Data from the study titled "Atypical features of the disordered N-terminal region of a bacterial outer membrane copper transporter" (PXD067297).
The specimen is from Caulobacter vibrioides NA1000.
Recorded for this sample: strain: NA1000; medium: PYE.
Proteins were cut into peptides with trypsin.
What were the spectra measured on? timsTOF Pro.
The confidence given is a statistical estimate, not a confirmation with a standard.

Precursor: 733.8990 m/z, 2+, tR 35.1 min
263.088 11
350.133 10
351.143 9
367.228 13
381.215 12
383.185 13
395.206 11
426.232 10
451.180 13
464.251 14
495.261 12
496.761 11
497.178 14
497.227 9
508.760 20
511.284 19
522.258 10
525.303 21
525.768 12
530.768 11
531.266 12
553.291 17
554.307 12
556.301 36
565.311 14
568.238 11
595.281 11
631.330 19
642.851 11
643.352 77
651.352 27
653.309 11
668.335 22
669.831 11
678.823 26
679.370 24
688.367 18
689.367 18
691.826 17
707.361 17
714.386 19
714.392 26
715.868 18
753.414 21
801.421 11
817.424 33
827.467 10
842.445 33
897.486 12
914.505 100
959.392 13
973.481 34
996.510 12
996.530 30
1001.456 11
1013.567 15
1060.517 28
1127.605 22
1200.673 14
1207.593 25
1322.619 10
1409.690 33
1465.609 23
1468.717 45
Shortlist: {"ADGPLVSLAGAPATAR": "90%"}
Modifications: none | Error: -3.7 ppm | Backbone bonds with an ion: 5 of 15 | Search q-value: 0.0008 | Organism: Caulobacter vibrioides | Peptide ends: one end was not made by the enzyme | Stretches of unproven order: A1-L5, G10-R16
Interpreted peaks: 525.303 a6, 553.291 b6, 643.352 y7, 689.367 y15-H2O++, 714.386 y8, 753.414 b8, 827.467 y9, 897.486 y10-NH3, 914.505 y10, 996.530 y11-NH3, 1013.567 y11